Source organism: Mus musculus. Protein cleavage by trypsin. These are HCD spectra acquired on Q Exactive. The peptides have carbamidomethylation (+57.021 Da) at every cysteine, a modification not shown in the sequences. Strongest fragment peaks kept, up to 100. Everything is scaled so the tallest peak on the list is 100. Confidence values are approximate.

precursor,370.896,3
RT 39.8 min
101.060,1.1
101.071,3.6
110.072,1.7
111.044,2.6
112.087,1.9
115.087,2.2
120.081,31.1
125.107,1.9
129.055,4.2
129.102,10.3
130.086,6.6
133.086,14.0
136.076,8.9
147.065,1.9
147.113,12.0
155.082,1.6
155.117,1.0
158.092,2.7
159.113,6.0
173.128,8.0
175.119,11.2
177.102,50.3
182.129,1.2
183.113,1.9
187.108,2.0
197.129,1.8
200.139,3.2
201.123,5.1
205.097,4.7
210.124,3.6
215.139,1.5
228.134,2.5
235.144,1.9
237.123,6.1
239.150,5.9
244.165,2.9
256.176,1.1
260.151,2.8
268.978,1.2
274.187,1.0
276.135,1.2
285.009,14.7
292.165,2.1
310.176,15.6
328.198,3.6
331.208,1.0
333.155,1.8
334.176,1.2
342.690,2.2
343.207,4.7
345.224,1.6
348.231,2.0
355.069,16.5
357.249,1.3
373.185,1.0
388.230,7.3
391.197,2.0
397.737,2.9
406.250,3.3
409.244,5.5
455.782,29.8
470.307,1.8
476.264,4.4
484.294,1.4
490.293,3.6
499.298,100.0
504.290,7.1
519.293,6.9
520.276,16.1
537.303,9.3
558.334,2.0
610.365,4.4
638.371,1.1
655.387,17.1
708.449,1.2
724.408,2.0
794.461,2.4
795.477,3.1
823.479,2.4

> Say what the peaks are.
112.09 immonium R-NH3
158.09 y1-NH3+
173.13 a2+
175.12 y1+
183.11 b2-H2O+
201.12 b2+
228.13 int. GIG
256.18 y2-H2O+
274.19 y2+
328.20 y7++
331.21 y3+
343.21 int. SVR
388.23 y4+
397.74 y8-NH3++
406.25 y8++
455.78 y9++
490.29 y10-H2O++
499.30 y10++
558.33 y6+
610.37 b6+
655.39 y7+
794.46 y8-NH3+

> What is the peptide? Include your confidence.
LSVRPGIGGVR - near certain, 99%

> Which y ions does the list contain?
y1, y2, y3, y4, y6, y7, y8, y9 and y10.

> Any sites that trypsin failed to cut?
No, none.

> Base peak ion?
The identity of the m/z 499.298 peak is y10++: the last 10 residues (SVRPGIGGVR), charge 2+.

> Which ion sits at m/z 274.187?
The m/z 274.187 peak is y2+, meaning the last 2 residues (VR), charge 1+.